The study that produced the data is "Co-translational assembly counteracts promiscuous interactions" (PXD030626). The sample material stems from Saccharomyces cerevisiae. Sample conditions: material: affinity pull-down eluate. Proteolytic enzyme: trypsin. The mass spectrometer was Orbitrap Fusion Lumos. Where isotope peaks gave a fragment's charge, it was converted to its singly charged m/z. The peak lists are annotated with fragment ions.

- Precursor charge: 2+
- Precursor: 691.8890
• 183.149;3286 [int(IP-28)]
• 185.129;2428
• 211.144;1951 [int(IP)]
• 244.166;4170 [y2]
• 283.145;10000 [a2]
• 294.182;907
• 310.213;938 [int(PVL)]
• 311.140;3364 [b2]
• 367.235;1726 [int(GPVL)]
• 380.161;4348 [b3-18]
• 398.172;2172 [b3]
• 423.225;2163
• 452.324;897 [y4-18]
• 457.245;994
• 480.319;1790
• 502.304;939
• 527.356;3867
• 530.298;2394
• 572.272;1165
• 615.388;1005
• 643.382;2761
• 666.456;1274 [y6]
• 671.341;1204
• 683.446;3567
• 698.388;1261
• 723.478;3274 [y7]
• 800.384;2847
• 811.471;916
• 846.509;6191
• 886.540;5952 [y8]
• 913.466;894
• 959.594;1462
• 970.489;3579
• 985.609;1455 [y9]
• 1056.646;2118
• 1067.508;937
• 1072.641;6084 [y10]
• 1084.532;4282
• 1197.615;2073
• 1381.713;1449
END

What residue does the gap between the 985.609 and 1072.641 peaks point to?
The difference is 87.032, which corresponds to serine (S), residue mass 87.032.

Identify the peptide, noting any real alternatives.
YFSVYGPVLIPK
ID confidence: 99%